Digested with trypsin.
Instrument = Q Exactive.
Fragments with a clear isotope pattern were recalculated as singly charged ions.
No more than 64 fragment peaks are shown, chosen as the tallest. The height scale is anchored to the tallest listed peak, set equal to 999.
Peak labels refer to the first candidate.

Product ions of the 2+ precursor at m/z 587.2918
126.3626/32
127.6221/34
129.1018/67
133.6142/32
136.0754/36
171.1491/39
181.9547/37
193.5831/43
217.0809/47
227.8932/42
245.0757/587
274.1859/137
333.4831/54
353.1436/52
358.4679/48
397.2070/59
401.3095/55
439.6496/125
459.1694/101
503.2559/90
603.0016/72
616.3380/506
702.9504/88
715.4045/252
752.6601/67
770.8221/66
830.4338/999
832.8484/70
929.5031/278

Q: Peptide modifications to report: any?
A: Negative.

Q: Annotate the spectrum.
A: 274.1859 y2+ +VR | 503.2559 y4+ +ND | 616.3380 y5+ +L | 715.4045 y6+ +V | 830.4338 y7+ +D | 929.5031 y8+ +V | 245.0757 b2+ +DE | 459.1694 b4+ +VD | 217.0809 a2+

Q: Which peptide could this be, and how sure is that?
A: DEVDVLNDVR (99%)